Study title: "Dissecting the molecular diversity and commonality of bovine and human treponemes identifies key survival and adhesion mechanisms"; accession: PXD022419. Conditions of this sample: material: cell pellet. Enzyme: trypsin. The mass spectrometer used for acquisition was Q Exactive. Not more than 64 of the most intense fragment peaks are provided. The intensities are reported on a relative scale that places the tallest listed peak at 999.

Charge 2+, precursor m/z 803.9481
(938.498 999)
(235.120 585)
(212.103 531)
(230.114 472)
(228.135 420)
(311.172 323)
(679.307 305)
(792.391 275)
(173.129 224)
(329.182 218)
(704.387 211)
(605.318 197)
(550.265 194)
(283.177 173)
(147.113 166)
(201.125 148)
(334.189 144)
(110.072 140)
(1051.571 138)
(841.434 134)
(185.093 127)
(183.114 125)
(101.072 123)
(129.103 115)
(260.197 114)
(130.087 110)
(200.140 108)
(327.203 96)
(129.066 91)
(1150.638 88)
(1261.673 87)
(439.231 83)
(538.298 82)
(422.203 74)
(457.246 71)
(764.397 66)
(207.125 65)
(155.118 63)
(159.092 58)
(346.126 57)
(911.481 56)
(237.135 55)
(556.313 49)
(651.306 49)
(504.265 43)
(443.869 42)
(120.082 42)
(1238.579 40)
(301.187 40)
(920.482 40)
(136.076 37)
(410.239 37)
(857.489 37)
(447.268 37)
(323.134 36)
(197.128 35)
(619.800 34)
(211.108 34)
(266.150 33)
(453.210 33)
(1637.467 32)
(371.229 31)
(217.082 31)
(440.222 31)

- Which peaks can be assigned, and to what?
  938.498 y8
235.120 int. PH
212.103 b3-18
230.114 b3
228.135 int. VQ
311.172 b4-18
679.307 int. PHVTDE
173.129 int. TV-28
329.182 b4
704.387 y6
605.318 y5
550.265 int. PHVTD
147.113 y1
201.125 int. TV
334.189 int. PHV
110.072 immonium H
1051.571 y9
841.434 y7
183.114 int. TV-18
101.072 a2
129.103 y1-18
260.197 y2
130.087 y1-17
200.140 int. VQ-28
327.203 int. VQV
129.066 b2
1150.638 y10
1261.673 y11-17
439.231 b5-18
538.298 b6-18
457.246 b5
207.125 int. PH-28
346.126 int. TDE
237.135 int. HV
556.313 b6
504.265 y4
301.187 a4
920.482 y8-18
453.210 int. HVTD
371.229 y3-18
217.082 int. TD
440.222 b5-17

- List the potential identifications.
  1) GATVQVIPHVTDEIK [99%]

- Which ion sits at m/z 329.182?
  m/z 329.182 = b4; the first 4 residues (GATV), charge 1+.